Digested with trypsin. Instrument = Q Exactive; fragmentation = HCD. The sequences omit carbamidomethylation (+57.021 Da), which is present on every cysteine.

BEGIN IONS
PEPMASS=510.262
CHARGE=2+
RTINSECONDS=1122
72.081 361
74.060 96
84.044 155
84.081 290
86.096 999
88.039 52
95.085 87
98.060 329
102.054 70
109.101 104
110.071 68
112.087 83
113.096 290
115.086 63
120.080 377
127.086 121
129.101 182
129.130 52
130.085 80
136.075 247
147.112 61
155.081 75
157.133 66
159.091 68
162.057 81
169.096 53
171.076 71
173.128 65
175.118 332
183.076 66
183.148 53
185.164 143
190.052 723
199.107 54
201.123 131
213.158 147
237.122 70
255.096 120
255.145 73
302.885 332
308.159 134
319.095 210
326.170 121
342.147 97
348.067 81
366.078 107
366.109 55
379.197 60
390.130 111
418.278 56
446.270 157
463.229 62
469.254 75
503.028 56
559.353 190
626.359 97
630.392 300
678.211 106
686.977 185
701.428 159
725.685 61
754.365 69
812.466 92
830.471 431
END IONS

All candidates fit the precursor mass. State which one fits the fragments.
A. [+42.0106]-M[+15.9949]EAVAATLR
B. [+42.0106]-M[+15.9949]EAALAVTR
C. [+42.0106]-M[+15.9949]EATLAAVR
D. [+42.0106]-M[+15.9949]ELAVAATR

Select B ([+42.0106]-M[+15.9949]EAALAVTR).

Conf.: near certain, 99%
Ions assigned: 72.081 immonium V, 74.060 immonium T, 84.044 immonium E-18, 86.096 immonium L/I, 102.054 immonium E, 112.087 immonium R-17, 162.057 a1, 173.128 VT-28 internal, 175.118 y1, 190.052 b1, 201.123 VT internal, 255.096 b2-64, 319.095 b2, 390.130 b3, 446.270 y4, 559.353 y5, 630.392 y6, 701.428 y7, 812.466 y8-18, 830.471 y8